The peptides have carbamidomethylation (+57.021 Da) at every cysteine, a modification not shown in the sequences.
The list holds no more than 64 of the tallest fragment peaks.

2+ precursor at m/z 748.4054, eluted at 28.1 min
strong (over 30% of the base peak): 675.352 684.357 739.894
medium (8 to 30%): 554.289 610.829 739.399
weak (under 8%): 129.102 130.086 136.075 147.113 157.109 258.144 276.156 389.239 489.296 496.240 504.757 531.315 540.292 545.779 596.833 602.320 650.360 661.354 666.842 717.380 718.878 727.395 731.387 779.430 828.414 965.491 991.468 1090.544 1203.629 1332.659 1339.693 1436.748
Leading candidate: RAFRGEQYVLEK
Conf.: 99%
Elemental formula: C67H106N20O19 | From protein: Beta-crystallin B3 (CRYBB3, P19141) | Protein positions: 72-83 | Protein's organism: Bos taurus | Observed mass: 1494.796 Da | Order taken from the database: A2-R4, G5-E6, Q7-Y8
Fragment ions:
mz,ion
147.113,y1+
276.156,y2+
389.239,y3+
779.430,y6+
965.491,y8+
1339.693,y11+
531.315,b4+
717.380,b6+
504.757,b8++
554.289,b9++
610.829,b10++
675.352,b11++
129.102,y1-H2O+
130.086,y1-NH3+
258.144,y2-H2O+
661.354,y11-H2O++
828.414,b7-NH3+
991.468,b8-NH3+
496.240,b8-NH3++
1090.544,b9-NH3+
545.779,b9-NH3++
1203.629,b10-NH3+
602.320,b10-NH3++
1332.659,b11-NH3+
666.842,b11-NH3++
739.399,precursor-H2O++
739.894,precursor-NH3++
136.075,immonium Y

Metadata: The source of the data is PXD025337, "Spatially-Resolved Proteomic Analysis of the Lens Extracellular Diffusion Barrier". Sampled organism(s): Bos taurus. Conditions of this sample: material: lens cortex (laser capture microdissected). Proteolytic enzyme: trypsin. Instrument: Q Exactive Plus, HCD.